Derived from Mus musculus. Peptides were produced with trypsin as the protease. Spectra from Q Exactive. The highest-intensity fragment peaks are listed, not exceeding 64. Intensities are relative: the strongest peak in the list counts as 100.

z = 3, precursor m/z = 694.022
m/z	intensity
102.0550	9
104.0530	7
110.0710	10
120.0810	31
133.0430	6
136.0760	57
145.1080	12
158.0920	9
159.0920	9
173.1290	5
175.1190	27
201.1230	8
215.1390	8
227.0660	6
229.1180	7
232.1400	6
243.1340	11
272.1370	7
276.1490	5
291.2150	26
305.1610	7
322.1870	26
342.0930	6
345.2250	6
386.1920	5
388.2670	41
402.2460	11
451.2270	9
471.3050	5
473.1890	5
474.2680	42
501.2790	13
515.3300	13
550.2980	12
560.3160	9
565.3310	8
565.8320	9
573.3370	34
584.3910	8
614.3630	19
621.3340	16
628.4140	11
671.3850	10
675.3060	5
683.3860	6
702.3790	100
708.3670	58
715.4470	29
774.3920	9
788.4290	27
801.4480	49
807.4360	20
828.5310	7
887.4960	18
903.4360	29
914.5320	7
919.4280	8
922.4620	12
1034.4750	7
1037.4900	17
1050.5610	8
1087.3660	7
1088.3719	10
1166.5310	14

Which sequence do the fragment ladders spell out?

The precursor has m/z 694.022 and charge 3+, which gives a neutral mass of 2079.044 Da.

y ions read from the C-terminal end; the starting point is water plus a proton (19.018):
y1 175.1190: +156.1012 = R
y2 322.1870: +147.0680 = F
y3 451.2270: +129.0400 = E
y4 550.2980: +99.0710 = V
y5 621.3340: +71.0360 = A
y6 708.3670: +87.0330 = S
y7 807.4360: +99.0690 = V
y8 922.4620: +115.0260 = D
y9 1037.4900: +115.0280 = D
y10 1166.5310: +129.0410 = E
From: last y ion; to: whole peptide (MH+); difference: 913.52 = an unassigned stretch

Start at 1.007 (a proton) and follow the b series from the N-terminus:
b1 232.1400: +231.1327 = S with the terminal +144.10
b2 345.2250: +113.0850 = L/I
b3 474.2680: +129.0430 = E
b4 573.3370: +99.0690 = V
b5 702.3790: +129.0420 = E
b6 801.4480: +99.0690 = V
b7 914.5320: +113.0840 = L/I

Assigned peptide [+144.1021]-SLEVEVLEDDVSAVEFR, theoretical mass 2079.049 Da. Caveat: nothing in these steps tells L from I.

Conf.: confident
Identified fragments:
- 175.1190: y1 +R
- 322.1870: y2 +F
- 451.2270: y3 +E
- 550.2980: y4 +V
- 621.3340: y5 +A
- 708.3670: y6 +S
- 807.4360: y7 +V
- 922.4620: y8 +D
- 1037.4900: y9 +D
- 1166.5310: y10 +E
- 232.1400: b1 +[+144.1021]-S
- 345.2250: b2 +L
- 474.2680: b3 +E
- 573.3370: b4 +V
- 702.3790: b5 +E
- 801.4480: b6 +V
- 914.5320: b7 +L
- 158.0920: y1-17
- 305.1610: y2-17
- 201.1230: int EV-28
- 215.1390: int LE-28
- 229.1180: int EV
- 243.1340: int LE
- 473.1890: int LEDD
- 102.0550: Imm-E
- 120.0810: Imm-F
- 145.1080: tag ion